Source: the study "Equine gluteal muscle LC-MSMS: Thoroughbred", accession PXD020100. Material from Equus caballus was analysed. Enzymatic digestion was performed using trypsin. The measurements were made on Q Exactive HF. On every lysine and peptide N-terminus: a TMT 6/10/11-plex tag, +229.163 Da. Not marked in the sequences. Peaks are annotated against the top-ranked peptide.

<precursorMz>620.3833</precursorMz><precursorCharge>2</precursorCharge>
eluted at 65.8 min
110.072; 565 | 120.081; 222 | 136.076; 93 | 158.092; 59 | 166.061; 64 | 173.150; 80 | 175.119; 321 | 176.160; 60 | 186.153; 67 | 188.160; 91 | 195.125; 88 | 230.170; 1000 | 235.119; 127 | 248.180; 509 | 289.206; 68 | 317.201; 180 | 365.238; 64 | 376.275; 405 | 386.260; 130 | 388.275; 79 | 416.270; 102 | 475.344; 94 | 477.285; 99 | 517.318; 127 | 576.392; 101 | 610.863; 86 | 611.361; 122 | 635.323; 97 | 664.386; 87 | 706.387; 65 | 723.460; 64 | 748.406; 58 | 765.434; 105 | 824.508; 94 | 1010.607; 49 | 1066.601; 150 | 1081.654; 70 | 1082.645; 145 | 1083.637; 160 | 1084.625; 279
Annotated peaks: 120.081 (immonium F) | 230.170 (cleaved tag) | 289.206 (a(1)) | 317.201 (b(1)) | 376.275 (y(1)) | 388.275 (a(2)) | 416.270 (b(2)) | 475.344 (y(2)) | 517.318 (b(3)) | 576.392 (y(3)) | 664.386 (b(4)) | 723.460 (y(4)) | 765.434 (b(5)) | 824.508 (y(5))
ID: SVTFTVK
Probability correct: 0.99
Mods: only the fixed ones
Elemental formula: C52[13C]8H100N10[15N]2O15
Precursor mass error: -9.6 ppm
Matched intensity: 42%
From protein: Titin (TTN, A0A5F5PKC5)
Residues: 29328-29334
Organism: Equus caballus
Precursor neutral mass: 1238.752 Da
Residues whose order the peaks leave open: none